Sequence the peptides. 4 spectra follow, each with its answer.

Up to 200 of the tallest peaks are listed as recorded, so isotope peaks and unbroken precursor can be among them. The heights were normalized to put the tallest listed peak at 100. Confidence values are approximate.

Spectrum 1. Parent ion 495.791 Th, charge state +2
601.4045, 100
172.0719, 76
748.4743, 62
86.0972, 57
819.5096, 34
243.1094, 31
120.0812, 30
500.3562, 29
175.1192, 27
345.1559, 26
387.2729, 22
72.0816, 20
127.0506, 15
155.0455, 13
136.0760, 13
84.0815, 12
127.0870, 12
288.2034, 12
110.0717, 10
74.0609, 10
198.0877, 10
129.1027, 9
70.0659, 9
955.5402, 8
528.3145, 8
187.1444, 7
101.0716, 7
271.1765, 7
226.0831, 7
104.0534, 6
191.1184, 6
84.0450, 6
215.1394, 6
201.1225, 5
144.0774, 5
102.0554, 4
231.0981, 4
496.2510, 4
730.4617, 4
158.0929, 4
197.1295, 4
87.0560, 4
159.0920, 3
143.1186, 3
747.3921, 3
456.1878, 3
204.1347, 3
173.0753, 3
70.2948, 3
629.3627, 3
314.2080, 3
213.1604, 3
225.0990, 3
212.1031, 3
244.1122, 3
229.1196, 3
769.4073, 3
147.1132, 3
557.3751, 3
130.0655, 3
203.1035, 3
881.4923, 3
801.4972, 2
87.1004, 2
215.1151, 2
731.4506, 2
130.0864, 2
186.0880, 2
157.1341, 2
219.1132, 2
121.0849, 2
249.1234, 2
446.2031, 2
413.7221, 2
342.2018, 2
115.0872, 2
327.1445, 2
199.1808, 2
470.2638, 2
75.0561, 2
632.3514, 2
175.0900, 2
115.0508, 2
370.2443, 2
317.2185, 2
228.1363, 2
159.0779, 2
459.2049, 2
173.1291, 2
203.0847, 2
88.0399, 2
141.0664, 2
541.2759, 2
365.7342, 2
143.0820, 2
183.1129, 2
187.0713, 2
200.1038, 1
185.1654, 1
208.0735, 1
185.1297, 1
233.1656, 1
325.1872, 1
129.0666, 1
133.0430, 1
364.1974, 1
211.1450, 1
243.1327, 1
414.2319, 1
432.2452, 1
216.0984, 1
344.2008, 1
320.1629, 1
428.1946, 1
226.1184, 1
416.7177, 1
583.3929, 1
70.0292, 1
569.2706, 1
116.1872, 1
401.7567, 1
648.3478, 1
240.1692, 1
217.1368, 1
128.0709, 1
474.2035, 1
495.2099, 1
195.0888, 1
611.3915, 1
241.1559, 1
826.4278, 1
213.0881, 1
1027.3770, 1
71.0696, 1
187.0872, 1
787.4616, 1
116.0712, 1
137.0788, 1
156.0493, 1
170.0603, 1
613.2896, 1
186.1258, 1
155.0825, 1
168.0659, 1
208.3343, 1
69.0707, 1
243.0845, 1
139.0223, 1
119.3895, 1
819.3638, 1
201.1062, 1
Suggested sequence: GNAFTLVLR, high
Modified residues: none; Share of listed intensity explained: 67%; Backbone bonds with an ion: 7 of 8
Fragment annotation: y1 175.1192 | y2 288.2034 | y3 387.2729 | y4 500.3562 | y5 601.4045 | y6 748.4743 | y7 819.5096 | b2 172.0719 | b3 243.1094 | y1-NH3 158.0929 | y2-NH3 271.1765 | y3-NH3 370.2443 | y5-H2O 583.3929 | y6-H2O 730.4617 | y6-NH3 731.4506 | y6-H2O 2+ 365.7342 | y7-H2O 801.4972 | b2-NH3 155.0455 | b3-H2O 225.0990 | b3-NH3 226.0831 | b5-NH3 474.2035 | a2 144.0774 | a3 215.1151 | internal-LV-CO 185.1654 | internal-NA 186.0880 | internal-TL-CO 187.1444 | internal-AF-CO 191.1184 | internal-TL-H2O 197.1295 | internal-LV 213.1604 | internal-TL 215.1394 | internal-AF 219.1132 | internal-FT 249.1234 | internal-TLV 314.2080 | internal-AFT 320.1629 | imm(V) 72.0816 | imm(T) 74.0609 | imm(L/I) 86.0972 | imm(N) 87.0560 | imm(F) 120.0812 | imm(L/I) isotope 87.1004 | imm(F) isotope 121.0849 | b2-NH3 isotope 156.0493 | b2 isotope 173.0753 | b3 isotope 244.1122

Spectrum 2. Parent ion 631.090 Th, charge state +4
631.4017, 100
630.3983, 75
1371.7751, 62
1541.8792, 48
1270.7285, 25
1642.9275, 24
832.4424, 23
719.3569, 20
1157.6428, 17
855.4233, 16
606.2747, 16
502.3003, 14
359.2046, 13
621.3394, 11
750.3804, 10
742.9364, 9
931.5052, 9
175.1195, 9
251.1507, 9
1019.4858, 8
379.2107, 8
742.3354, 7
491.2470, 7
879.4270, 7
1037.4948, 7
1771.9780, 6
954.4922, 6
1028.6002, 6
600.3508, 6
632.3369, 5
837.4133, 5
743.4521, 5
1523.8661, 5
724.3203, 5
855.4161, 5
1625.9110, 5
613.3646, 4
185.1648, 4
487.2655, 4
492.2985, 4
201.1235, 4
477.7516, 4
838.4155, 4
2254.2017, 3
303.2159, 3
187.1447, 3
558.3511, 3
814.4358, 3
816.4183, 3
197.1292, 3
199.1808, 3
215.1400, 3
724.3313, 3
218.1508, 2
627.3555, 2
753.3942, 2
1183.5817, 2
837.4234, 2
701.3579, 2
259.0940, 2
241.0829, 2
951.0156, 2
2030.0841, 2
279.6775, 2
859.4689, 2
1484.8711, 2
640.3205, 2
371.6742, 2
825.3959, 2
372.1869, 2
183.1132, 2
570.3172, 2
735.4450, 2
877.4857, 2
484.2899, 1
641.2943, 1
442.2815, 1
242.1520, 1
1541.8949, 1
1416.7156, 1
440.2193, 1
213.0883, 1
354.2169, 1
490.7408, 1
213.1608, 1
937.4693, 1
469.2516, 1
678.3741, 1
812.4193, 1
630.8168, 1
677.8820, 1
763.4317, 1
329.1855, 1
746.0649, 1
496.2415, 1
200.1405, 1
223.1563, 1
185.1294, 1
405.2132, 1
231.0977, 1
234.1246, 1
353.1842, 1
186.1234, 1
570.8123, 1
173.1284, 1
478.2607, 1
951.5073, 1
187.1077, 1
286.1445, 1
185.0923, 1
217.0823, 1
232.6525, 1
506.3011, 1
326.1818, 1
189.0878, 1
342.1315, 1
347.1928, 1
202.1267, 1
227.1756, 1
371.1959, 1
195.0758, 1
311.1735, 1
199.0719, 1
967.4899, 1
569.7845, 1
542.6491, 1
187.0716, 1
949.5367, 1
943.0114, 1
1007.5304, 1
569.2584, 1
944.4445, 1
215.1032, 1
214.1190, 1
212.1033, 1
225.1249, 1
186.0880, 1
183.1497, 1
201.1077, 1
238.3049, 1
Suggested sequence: LHQIEEETGLTIEQVKDINRR, high
Modified residues: none; Share of listed intensity explained: 41%; Backbone bonds with an ion: 14 of 20
Fragment annotation: y1 175.1195 | y4 558.3511 | y4 2+ 279.6775 | y8 1028.6002 | y9 1157.6428 | y10 1270.7285 | y11 1371.7751 | y12 1484.8711 | y12 2+ 742.9364 | y13 1541.8792 | y14 1642.9275 | y15 1771.9780 | y16 2+ 951.0156 | y17 2030.0841 | b2 251.1507 | b3 379.2107 | b4 492.2985 | b5 621.3394 | b5 2+ 311.1735 | b6 750.3804 | b7 879.4270 | b7 2+ 440.2193 | b8 2+ 490.7408 | b9 1037.4948 | y9-H2O 2+ 570.3172 | y10-NH3 2+ 627.3555 | y11-NH3 2+ 677.8820 | y13-H2O 1523.8661 | y14-NH3 1625.9110 | y15-H2O 2+ 877.4857 | y19-NH3 2254.2017 | b9-H2O 1019.4858 | a2 223.1563 | internal-LT-CO 187.1447 | internal-LT-H2O 197.1292 | internal-ET-H2O 213.0883 | internal-LT 215.1400 | internal-ET 231.0977 | internal-EE-H2O 241.0829 | internal-QI 242.1520 | internal-EE 259.0940 | internal-QIE-H2O 353.1842 | internal-QIE 371.1959

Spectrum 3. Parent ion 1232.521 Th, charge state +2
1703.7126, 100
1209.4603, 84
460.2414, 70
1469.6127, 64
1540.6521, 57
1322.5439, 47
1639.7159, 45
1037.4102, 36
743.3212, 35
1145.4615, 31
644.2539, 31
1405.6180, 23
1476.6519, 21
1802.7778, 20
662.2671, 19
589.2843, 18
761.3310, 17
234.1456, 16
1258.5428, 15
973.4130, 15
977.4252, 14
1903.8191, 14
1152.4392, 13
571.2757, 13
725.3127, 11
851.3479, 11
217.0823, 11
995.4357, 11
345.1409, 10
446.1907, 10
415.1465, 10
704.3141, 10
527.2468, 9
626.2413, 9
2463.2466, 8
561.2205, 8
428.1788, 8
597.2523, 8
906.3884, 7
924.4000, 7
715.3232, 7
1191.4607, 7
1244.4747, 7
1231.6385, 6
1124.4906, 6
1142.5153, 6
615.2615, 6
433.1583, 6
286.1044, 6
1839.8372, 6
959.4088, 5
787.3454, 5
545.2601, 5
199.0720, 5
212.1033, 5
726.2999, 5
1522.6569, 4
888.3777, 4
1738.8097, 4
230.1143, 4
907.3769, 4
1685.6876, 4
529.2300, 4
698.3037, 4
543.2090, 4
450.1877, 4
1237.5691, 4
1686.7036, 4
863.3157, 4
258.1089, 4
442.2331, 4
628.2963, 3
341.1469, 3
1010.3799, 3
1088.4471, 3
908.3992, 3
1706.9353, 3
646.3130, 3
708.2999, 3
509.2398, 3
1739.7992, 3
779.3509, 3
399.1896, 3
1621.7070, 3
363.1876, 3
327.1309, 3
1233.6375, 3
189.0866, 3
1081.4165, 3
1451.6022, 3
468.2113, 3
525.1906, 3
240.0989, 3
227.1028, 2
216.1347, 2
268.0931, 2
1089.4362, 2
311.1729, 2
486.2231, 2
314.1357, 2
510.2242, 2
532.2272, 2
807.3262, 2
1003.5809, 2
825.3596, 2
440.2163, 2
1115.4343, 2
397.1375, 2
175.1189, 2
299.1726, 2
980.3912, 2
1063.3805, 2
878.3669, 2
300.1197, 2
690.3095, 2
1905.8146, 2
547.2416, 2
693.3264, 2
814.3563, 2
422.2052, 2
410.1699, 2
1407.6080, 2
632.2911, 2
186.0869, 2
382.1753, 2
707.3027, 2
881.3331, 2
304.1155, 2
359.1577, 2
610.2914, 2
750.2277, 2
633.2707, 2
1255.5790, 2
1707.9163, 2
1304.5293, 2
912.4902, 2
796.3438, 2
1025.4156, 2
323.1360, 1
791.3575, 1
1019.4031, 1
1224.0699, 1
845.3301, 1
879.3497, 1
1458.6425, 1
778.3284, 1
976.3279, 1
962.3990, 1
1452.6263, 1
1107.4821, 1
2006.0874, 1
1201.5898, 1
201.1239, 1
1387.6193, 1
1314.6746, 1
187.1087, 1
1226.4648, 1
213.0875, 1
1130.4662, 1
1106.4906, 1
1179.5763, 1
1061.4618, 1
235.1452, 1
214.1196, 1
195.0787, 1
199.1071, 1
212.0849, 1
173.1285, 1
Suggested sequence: DTSEQTVYAFLGDGEM(ox)DEPESK, high
Modified residues: oxidation on M16; Share of listed intensity explained: 79%; Backbone bonds with an ion: 19 of 21
Fragment annotation: y2 234.1456 | y3 363.1876 | y4 460.2414 | y5 589.2843 | y6 704.3141 | y7 851.3479 | y8 980.3912 | y9 1037.4102 | y10 1152.4392 | y11 1209.4603 | y12 1322.5439 | y13 1469.6127 | y14 1540.6521 | y15 1703.7126 | y16 1802.7778 | y17 1903.8191 | y20 2+ 1124.4906 | b2 217.0823 | b3 304.1155 | b4 433.1583 | b5 561.2205 | b6 662.2671 | b7 761.3310 | b8 924.4000 | b9 995.4357 | b11 1255.5790 | y2-H2O 216.1347 | y4-H2O 442.2331 | y5-H2O 571.2757 | y7-CH4SO 787.3454 | y9-CH4SO 973.4130 | y9-H2O 1019.4031 | y10-CH4SO 1088.4471 | y11-CH4SO 1145.4615 | y11-H2O 1191.4607 | y12-CH4SO 1258.5428 | y12-H2O 1304.5293 | y13-CH4SO 1405.6180 | y13-H2O 1451.6022 | y13-H2O 2+ 726.2999 | y14-CH4SO 1476.6519 | y15-CH4SO 1639.7159 | y17-CH4SO 1839.8372 | b2-H2O 199.0720 | b3-H2O 286.1044 | b4-H2O 415.1465 | b5-H2O 543.2090 | b6-H2O 644.2539 | b7-H2O 743.3212 | b8-H2O 906.3884 | b8-NH3 907.3769 | b9-H2O 977.4252 | b11-H2O 1237.5691 | a2 189.0866 | internal-TV-CO 173.1285 | internal-EP-CO 199.1071 | internal-TV 201.1239 | internal-QT-H2O 212.1033 | internal-EP 227.1028 | internal-QT 230.1143 | internal-EQ-H2O 240.0989 | internal-EQ 258.1089 | internal-PES 314.1357 | internal-SEQ-H2O 327.1309 | internal-EQT-H2O 341.1469 | internal-SEQ 345.1409 | internal-EQT 359.1577 | internal-YAF 382.1753 | internal-TSEQ 446.1907

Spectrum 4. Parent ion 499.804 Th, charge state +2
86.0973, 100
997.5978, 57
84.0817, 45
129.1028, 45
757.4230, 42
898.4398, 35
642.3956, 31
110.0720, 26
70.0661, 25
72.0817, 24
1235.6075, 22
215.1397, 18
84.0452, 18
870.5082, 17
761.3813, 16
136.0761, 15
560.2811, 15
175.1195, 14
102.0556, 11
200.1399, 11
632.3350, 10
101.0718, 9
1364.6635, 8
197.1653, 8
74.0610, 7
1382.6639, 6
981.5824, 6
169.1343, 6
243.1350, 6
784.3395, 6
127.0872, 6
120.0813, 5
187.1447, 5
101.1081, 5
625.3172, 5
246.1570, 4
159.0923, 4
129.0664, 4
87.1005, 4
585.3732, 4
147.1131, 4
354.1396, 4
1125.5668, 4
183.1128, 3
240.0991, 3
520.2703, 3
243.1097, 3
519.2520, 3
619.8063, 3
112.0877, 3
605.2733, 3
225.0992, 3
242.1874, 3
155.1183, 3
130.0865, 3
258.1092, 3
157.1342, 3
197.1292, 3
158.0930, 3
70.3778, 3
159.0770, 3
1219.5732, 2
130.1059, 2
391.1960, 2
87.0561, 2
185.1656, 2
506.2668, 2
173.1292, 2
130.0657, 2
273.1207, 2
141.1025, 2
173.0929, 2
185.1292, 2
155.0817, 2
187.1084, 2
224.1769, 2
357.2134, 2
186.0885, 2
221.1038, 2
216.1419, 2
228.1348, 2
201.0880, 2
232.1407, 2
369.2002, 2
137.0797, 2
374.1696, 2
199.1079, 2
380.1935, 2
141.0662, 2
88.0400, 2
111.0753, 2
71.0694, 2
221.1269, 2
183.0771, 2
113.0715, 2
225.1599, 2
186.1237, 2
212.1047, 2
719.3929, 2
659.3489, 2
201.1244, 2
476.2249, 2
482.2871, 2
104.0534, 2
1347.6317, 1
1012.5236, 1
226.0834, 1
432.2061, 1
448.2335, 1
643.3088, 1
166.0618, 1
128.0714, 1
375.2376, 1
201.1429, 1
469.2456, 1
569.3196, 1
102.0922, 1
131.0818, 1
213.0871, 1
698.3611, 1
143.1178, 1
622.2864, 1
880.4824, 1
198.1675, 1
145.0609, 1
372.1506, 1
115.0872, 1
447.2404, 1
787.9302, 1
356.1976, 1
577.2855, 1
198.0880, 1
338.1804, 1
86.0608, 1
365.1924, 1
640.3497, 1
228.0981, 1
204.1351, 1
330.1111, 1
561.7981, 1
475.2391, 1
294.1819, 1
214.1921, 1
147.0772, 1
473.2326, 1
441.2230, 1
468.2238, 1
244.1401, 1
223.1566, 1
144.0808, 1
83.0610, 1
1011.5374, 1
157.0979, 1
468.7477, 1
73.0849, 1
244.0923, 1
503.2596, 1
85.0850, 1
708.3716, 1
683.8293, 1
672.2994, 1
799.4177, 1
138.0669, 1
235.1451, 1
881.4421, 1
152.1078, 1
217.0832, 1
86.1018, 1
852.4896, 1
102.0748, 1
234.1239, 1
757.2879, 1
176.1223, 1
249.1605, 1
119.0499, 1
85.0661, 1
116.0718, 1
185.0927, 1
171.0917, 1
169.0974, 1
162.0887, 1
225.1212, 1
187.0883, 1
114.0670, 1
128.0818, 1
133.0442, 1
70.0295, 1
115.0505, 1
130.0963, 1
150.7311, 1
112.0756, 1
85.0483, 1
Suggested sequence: KIDGPLISR, high
Modified residues: none; Share of listed intensity explained: 34%; Backbone bonds with an ion: 6 of 8
Fragment annotation: y1 175.1195 | y3 375.2376 | y5 585.3732 | y6 642.3956 | y7 757.4230 | y8 870.5082 | b2 242.1874 | b3 357.2134 | y1-NH3 158.0930 | y2-H2O 244.1401 | y8-H2O 852.4896 | b2-H2O 224.1769 | b2-NH3 225.1599 | b4-NH3 2+ 199.1079 | a1 101.1081 | a2 214.1921 | imm(P) 70.0661 | imm(K-NH3) 84.0817 | imm(L/I) 86.0973 | imm(D) 88.0400 | imm(R-NH3) 112.0877 | imm(P) isotope 71.0694 | imm(K-NH3) isotope 85.0850 | imm(L/I) isotope 87.1005 | y1 isotope 176.1223

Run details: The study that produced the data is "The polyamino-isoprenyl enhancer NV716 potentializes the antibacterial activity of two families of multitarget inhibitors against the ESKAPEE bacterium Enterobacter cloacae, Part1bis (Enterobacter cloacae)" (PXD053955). This one is from Enterobacter cloacae. Proteins were proteolysed with trypsin. Data were collected on Q Exactive Plus. These are deconvoluted peaks, so an ion of higher charge, the precursor included, can appear at its 1+ m/z.